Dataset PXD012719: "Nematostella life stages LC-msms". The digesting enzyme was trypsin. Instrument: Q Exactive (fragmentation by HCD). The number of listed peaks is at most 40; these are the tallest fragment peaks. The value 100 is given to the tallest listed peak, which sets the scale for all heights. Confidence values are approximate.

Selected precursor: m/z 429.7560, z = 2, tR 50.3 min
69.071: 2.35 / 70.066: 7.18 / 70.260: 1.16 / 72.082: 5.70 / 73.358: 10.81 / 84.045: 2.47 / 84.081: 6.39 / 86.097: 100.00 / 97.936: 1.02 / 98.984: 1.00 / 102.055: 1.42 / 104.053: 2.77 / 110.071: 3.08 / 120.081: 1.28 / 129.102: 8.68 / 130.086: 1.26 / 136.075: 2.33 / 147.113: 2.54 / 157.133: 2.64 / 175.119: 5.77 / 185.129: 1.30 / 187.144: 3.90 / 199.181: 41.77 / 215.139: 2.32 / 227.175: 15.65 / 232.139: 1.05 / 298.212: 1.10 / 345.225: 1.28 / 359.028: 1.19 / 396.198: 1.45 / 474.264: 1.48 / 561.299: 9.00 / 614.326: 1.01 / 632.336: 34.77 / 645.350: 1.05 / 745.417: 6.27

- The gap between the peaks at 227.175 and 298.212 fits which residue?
  The residue mass of alanine (A) is 71.037, which matches the gap of 71.037.

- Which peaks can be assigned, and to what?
  175.119 y1 +R; 345.225 y3 +AV; 474.264 y4 +E; 561.299 y5 +S; 632.336 y6 +A; 745.417 y7 +L; 227.175 b2 +IL; 298.212 b3 +A; 614.326 y6-H2O; 199.181 a2; 157.133 internal LA-CO; 185.129 internal LA; 72.082 Imm-V; 84.045 Imm-E-H2O; 86.097 Imm-L/I; 102.055 Imm-E

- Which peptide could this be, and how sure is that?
  ILASEAVR (prob. 99%)

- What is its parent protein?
  Band 7 domain-containing protein (NEMVEDRAFT_v1g91851, A7RSJ6), residues 129 to 136.